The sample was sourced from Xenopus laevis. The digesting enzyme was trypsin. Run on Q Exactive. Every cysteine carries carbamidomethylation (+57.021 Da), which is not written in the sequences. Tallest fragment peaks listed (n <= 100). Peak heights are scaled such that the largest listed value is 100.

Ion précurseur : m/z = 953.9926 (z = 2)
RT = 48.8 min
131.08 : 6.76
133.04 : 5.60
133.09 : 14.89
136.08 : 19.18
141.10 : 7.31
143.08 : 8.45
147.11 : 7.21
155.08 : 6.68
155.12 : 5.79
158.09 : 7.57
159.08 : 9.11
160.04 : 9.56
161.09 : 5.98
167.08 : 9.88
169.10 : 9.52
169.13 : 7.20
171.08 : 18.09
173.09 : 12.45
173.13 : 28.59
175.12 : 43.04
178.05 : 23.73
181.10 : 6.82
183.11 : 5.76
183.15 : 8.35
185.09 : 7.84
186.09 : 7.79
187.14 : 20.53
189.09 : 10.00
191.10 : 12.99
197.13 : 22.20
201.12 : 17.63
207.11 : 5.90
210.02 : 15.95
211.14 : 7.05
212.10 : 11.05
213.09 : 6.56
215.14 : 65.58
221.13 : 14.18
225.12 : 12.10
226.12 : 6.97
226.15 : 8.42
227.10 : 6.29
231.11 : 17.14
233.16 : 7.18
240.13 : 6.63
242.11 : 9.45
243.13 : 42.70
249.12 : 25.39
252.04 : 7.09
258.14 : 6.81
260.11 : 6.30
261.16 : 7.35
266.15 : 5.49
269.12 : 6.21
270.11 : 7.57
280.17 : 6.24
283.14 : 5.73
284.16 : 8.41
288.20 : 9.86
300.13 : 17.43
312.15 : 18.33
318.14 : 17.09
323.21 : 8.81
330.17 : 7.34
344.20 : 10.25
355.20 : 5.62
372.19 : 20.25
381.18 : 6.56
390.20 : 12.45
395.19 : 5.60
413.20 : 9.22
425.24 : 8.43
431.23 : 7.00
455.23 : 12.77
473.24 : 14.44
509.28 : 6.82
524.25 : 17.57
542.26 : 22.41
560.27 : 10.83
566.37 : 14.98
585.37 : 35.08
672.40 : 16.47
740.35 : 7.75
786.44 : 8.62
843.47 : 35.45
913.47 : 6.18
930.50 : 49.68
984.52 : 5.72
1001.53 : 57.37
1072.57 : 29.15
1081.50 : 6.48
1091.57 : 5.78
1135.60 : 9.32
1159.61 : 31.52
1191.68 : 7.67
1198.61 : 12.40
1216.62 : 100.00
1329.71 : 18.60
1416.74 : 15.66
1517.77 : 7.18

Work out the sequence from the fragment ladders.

The precursor's neutral mass is 1905.971 Da, given m/z 953.9926 and charge 2+.

y series, C-terminal end first, starting from the mass of water plus a proton (19.018):
y1 175.12: +156.10 = R
y2 288.20: +113.08 = L/I
y 585.37: +297.17 = a gap, not read here
y 672.40: +87.03 = S
y 786.44: +114.04 = N
y 843.47: +57.03 = G
y 930.50: +87.03 = S
y 1001.53: +71.03 = A
y 1072.57: +71.04 = A
y 1159.61: +87.04 = S
y 1216.62: +57.01 = G
y 1329.71: +113.09 = L/I
y 1416.74: +87.03 = S
Step from the last y ion to MH+: 490.24 = a gap, not read here

b ladder as read from the N-terminus, with a proton (1.007) as the base:
b2 243.13: +242.12 = maybe E + L/I, or K + N; order not shown
b3 390.20: +147.07 = F

Across the two ladders, b 390.20 to the complement of y 1416.74: 101.05 = T

The steps fix [gap 242.12]FTSLGSAASGNS[gap 297.17]LR, where a mass stands for residues that they leave open. L = Leu or Ile.

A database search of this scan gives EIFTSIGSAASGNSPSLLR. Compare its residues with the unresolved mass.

EI accounts for the 242.12 gap (calc. 242.127).
PSL accounts for the 297.17 gap (calc. 297.169).
The peptide's calculated mass is 1905.980 Da.

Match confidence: 0.99
Peak identities: y1 at 175.12 | y2 at 288.20 | y5 at 585.37 | y6 at 672.40 | y7 at 786.44 | y8 at 843.47 | y9 at 930.50 | y10 at 1001.53 | y11 at 1072.57 | y12 at 1159.61 | y13 at 1216.62 | y14 at 1329.71 | y15 at 1416.74 | b2 at 243.13 | b3 at 390.20 | y1-17 at 158.09 | y9-17 at 913.47 | y10-17 at 984.52 | y13-18 at 1198.61 | b2-18 at 225.12 | b3-18 at 372.19 | b4-18 at 473.24 | b5-18 at 560.27 | a2 at 215.14 | int SA-28 at 131.08 | int AA at 143.08 | int SA at 159.08 | int TS-28 at 161.09 | int SP-18 at 167.08 | int TS-18 at 171.08 | int SI-28 at 173.13 | int SI-18 at 183.11 | int SP at 185.09 | int TS at 189.09 | int SI at 201.12 | int FT-28 at 221.13 | int FT-18 at 231.11 | int IF-28 at 233.16 | int SIG-18 at 240.13 | int FT at 249.12 | int SIG at 258.14 | int IF at 261.16